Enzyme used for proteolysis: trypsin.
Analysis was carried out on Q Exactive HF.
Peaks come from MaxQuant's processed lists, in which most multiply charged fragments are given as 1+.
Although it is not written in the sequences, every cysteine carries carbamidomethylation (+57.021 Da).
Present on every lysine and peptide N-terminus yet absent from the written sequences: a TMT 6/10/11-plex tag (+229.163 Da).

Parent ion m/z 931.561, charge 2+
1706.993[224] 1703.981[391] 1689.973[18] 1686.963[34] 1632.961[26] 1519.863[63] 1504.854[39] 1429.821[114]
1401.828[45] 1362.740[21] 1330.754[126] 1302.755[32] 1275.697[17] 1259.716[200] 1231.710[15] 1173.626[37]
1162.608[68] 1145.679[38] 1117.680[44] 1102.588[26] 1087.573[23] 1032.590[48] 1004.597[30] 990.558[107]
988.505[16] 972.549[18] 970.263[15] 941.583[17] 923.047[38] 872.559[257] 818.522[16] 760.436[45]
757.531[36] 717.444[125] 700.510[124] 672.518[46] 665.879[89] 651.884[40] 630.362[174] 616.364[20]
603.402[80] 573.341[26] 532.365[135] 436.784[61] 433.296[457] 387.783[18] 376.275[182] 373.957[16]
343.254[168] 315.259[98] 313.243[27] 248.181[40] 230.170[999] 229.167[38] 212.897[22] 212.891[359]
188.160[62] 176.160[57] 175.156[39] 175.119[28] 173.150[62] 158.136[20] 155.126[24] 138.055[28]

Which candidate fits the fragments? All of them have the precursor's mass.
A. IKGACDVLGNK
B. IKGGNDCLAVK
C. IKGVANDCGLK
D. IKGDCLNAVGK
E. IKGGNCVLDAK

Select D (IKGDCLNAVGK).

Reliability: 0.99
Fragment annotation: cleaved tag 230.170, a1 315.259, b1 343.254, y1 376.275, y2 433.296, y3 532.365, b6^2 573.341, y4 603.402, b7^2 630.362, b8^2 665.879, a2 672.518, b2 700.510, y5 717.444, b3 757.531, y10^2 760.436, b4 872.559, precursor-NH3^2 923.047, y7 990.558, a5 1004.597, b5 1032.590, y8-H2O 1087.573, a6 1117.680, b6 1145.679, y9 1162.608, b7 1259.716, a8 1302.755, b8 1330.754, a9 1401.828, b9 1429.821, y10 1519.863